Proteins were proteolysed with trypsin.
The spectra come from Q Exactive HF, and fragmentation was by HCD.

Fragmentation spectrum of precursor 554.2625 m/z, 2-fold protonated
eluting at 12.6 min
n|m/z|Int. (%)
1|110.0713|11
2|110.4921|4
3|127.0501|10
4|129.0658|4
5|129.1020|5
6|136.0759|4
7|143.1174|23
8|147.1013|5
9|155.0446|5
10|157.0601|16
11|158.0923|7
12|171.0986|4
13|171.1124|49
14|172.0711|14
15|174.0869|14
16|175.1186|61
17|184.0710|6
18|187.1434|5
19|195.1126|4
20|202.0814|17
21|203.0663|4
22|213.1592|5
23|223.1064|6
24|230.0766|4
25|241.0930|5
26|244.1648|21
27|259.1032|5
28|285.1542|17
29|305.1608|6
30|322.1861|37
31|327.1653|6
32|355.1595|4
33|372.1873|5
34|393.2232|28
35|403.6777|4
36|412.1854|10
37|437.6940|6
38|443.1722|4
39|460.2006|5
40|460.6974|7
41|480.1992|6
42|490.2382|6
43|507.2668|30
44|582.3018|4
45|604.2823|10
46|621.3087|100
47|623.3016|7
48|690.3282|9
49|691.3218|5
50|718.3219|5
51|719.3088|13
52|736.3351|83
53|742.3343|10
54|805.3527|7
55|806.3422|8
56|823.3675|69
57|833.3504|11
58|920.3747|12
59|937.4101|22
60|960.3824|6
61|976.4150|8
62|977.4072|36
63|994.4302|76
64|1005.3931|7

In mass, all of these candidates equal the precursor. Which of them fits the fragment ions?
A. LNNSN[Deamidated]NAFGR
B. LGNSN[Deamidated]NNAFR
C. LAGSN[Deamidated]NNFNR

(B)

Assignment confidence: secure
Peak labels: [(143.1174, "a2"), (158.0923, "y1-NH3"), (171.1124, "b2"), (172.0711, "int. GN"), (174.0869, "int. NS-CO"), (175.1186, "y1"), (184.0710, "int. NS-H2O"), (202.0814, "int. NS"), (203.0663, "int. SN[Deamidated]"), (230.0766, "int. N[Deamidated]N"), (241.0930, "int. GNS-H2O"), (259.1032, "int. GNS"), (285.1542, "b3"), (305.1608, "y2-NH3"), (322.1861, "y2"), (355.1595, "b4-NH3"), (372.1873, "b4"), (393.2232, "y3"), (403.6777, "y7-NH3^2+"), (412.1854, "y7^2+"), (460.2006, "y8-H2O^2+"), (460.6974, "y8-NH3^2+"), (490.2382, "y4-NH3"), (507.2668, "y4"), (604.2823, "y5-NH3"), (621.3087, "y5"), (719.3088, "y6-NH3"), (736.3351, "y6"), (805.3527, "y7-H2O"), (806.3422, "y7-NH3"), (823.3675, "y7"), (920.3747, "y8-NH3"), (937.4101, "y8"), (976.4150, "y9-H2O"), (977.4072, "y9-NH3"), (994.4302, "y9")]